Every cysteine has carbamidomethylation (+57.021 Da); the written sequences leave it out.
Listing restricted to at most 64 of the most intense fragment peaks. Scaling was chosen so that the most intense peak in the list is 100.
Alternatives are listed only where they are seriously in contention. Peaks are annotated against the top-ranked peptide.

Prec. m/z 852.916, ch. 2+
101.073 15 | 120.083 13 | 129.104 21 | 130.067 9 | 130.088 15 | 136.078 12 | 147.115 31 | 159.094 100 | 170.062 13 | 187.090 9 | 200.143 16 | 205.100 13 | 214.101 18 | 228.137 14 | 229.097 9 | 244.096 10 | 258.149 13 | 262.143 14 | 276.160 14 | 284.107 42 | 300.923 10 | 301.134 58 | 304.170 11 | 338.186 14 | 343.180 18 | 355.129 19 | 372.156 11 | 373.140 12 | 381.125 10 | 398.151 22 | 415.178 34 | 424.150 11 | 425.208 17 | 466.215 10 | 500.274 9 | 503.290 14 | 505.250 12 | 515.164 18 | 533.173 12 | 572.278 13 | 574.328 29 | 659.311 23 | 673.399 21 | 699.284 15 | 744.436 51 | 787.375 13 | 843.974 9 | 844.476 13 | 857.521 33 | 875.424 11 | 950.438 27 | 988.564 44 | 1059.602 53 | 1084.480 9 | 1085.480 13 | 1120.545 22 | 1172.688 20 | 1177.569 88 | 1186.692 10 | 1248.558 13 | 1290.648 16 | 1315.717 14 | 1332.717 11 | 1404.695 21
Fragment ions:
ion	m/z
Imm-Q	101.073
Imm-F	120.083
y1-H2O	129.104
y1-NH3	130.088
Imm-Y	136.078
y1	147.115
Imm-W	159.094
internal NL-CO	200.143
internal NL	228.137
internal NN	229.097
y2	262.143
b2-NH3	284.107
b2	301.134
b3-NH3	398.151
b3	415.178
y3	425.208
y4	572.278
y5	659.311
y6	787.375
y7	950.438
y9	1120.545
y10	1177.569
y11	1290.648
y12	1404.695
Likeliest peptide: WNNLGGLYQSFYDK (prob. 99%)
Modifications: none; Formula: C80H109N19O23; Calculated monoisotopic mass: 1703.7944 Da; Explained intensity: 50%
Likely interfering peptide: EDQCLAMIAVADQIK, 2+, precursor 852.93. Ions: b3 373.140, y4 503.290, b4 533.173, y5 574.328, y6 673.399, y7 744.436, y8 857.521, y9 988.564, y10 1059.602, y11 1172.688, y12 1332.717

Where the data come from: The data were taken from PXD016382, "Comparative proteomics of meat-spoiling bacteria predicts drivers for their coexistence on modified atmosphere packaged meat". The sample: material: bacterial cells; medium: meat simulation medium; time: exponential growth phase. Proteolytic enzyme: trypsin. The instrument in this experiment was Q Exactive HF-X; ions were fragmented by HCD.